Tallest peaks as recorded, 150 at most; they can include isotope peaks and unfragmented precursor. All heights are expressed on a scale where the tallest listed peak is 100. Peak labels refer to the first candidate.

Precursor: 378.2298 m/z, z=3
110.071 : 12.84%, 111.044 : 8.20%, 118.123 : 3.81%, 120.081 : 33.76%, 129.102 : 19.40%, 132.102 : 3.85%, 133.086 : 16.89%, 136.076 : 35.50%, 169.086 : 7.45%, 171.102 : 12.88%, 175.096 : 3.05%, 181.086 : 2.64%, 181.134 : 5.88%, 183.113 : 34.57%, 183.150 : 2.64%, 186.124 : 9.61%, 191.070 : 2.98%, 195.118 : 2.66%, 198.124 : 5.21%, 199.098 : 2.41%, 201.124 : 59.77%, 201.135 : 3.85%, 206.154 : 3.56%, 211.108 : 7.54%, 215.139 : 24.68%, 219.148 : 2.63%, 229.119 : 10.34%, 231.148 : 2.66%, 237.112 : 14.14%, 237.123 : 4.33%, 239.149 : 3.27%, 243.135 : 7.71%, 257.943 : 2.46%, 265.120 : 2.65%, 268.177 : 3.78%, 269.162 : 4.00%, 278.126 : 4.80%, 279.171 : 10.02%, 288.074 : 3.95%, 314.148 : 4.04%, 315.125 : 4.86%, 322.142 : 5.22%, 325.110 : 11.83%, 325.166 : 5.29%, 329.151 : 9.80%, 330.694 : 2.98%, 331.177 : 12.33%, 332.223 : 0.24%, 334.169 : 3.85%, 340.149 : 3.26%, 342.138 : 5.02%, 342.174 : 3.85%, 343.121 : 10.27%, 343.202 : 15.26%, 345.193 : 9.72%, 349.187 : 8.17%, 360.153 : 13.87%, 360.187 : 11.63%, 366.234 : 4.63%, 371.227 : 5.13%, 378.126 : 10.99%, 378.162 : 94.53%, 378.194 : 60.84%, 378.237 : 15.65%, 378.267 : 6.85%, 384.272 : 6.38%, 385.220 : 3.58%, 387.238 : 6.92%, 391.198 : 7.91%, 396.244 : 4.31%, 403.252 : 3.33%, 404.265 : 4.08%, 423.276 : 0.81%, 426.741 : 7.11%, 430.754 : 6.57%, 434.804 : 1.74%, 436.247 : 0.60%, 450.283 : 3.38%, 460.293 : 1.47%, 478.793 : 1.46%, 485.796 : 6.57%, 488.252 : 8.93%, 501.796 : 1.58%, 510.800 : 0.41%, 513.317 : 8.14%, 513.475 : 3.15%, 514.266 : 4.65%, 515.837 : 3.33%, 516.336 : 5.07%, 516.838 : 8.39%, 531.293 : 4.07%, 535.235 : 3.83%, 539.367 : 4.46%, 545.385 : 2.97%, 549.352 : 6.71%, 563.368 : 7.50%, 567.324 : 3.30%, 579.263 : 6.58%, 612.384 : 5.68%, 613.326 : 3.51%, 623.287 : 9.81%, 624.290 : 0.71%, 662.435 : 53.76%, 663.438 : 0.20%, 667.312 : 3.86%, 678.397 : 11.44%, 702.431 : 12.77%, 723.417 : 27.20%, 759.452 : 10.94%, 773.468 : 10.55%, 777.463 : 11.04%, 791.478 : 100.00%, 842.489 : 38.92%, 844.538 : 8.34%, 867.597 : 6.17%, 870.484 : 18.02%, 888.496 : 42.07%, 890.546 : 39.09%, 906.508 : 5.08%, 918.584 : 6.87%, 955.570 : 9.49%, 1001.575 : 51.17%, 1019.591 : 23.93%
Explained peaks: 791.478 y6 | 662.435 y5 | 1001.575 b8 | 890.546 y7 | 120.081 Imm-F | 215.139 a2 | 1019.591 y8 | 773.468 y6-H2O | 279.171 y2 | 513.317 EVRK internal | 243.135 b2 | 563.368 y4 | 387.238 y6-H2O++ | 384.272 VRK internal | 396.244 y6++ | 132.102 y1 | 385.220 EVR internal | 663.438 y5 M+1
Shortlist:
#1 IEVEVRKFL - high
Formula: C53H89N13O14; Error: +2.1 ppm; Matched intensity: 28%; Bonds covered: 7 of 8; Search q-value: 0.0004; From protein: Nucleolar protein 11 (NOL11, Q9H8H0); Residues: 413-421

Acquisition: Organism(s): Homo sapiens. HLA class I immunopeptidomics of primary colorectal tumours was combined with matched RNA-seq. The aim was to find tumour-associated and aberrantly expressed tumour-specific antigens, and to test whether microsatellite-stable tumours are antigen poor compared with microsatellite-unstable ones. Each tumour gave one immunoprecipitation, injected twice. The sample: material: primary tumor tissue (sigmoid colon); clinical group: colon adenocarcinoma; extract: HLA class I peptides (W6/32 immunoprecipitation). Measurement was carried out with no protease digestion. Which instrument? Orbitrap Ascend.